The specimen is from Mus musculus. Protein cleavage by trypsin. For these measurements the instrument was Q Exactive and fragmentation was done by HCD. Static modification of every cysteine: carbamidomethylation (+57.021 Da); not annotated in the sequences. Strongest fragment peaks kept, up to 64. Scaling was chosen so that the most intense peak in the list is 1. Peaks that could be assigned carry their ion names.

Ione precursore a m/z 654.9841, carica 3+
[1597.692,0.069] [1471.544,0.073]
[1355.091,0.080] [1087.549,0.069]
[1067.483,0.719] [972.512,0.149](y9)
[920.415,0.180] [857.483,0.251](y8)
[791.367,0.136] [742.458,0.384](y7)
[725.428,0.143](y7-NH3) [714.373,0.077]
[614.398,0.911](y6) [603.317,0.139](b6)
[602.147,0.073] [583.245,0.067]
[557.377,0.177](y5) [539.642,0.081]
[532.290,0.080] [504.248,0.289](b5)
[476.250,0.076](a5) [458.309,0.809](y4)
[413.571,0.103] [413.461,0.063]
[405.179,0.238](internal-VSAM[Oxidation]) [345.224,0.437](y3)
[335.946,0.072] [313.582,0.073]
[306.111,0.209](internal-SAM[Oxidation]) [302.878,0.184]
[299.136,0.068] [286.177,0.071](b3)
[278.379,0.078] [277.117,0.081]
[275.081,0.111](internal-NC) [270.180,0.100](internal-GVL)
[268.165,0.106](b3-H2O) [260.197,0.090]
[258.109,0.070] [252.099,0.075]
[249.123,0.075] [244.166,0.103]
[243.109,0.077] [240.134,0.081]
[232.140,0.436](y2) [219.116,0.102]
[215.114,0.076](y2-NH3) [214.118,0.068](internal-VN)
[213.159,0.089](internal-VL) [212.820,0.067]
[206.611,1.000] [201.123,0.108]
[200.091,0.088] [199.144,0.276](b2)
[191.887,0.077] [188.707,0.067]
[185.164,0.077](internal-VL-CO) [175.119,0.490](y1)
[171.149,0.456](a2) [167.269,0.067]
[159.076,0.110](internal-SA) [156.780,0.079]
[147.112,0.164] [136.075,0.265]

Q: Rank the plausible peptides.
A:
* VVSAM[Oxidation]VNCNDDQGVLLGR (very strong, 99%)

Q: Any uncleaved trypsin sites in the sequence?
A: Missed cleavages: none.

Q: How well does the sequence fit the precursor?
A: Calculated m/z: 654.9839; error: +0.3 ppm.